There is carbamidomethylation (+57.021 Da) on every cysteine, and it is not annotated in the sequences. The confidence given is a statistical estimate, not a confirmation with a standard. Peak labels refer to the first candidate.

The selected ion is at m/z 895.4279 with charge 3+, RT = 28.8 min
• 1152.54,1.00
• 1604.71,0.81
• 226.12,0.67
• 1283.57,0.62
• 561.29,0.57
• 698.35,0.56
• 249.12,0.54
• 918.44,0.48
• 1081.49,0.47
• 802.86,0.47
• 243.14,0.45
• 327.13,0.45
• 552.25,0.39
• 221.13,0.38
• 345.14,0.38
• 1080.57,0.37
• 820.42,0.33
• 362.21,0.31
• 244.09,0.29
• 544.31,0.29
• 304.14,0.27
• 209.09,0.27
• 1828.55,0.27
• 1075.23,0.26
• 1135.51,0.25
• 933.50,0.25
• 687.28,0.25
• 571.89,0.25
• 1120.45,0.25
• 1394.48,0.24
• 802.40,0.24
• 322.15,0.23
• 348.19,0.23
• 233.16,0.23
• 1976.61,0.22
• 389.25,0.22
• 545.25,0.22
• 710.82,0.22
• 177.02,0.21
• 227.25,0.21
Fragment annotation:
389.25  y3
561.29  y5
698.35  y6
918.44  y8
1081.49  y9
1152.54  y10
1283.57  y11
710.82  y12++
1604.71  y14
802.86  y14++
243.14  b2
820.42  b7
933.50  b8
1080.57  b9
802.40  b14++
1135.51  y10-NH3
226.12  b2-NH3
221.13  int TF-CO
244.09  int NE
249.12  int TF
304.14  int PSH-H2O
322.15  int PSH
327.13  int NET-H2O
345.14  int NET
348.19  int VTF
362.21  int TFL
687.28  int PSHMAY
Best match: KNETVTFLFPSHMAYGYHGDNKK - very strong
Mods: none | Chemical formula: C122H178N32O35S | Precursor error: -8.7 ppm | Share of listed intensity explained: 77% | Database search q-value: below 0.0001 | Organism: Flavobacterium johnsoniae | Observed mass: 2683.262 Da | Stretches of unproven order: K1-N2, E3-F7, P10-S11, G16-Y17, G19-D20, N21-K23

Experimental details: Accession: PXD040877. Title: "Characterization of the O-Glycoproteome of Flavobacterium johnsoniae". Species of origin: Flavobacterium johnsoniae UW101. The proteins were cleaved with trypsin. Data were collected on Orbitrap Fusion Lumos.